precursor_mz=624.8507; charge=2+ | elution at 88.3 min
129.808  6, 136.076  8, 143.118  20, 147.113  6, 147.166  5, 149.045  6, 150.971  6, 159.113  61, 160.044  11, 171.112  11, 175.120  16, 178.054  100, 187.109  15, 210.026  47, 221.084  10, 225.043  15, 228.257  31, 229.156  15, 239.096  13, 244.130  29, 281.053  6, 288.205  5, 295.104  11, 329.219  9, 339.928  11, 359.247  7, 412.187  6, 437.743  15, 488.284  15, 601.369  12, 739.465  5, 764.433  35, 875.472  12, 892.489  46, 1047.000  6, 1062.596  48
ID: SVGIQYLEAIR [confident]
Modified residues: none; Chemical formula: C56H93N15O17; Error: -0.4 ppm; Matched intensity: 52%; Source protein: N-acyl-aliphatic-L-amino acid amidohydrolase (DBV15_03638, A0A4V3S9T5); Position in protein: 520-530; Measured neutral mass: 1247.687 Da
Interpreted peaks:
y1	175.120
y2	288.205
y3	359.247
y4	488.284
y5	601.369
y6	764.433
y7	892.489
y9	1062.596
b2	187.109
b3	244.130
y7-NH3	875.472
y7-H2O^2+	437.743
a2	159.113
internal-GI-CO	143.118
internal-GI	171.112
immonium Y	136.076

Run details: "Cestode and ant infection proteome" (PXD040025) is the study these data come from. The sample originates from Temnothorax nylanderi. Digestion of the proteins employed trypsin. MS/MS on Q Exactive HF, fragmentation by HCD.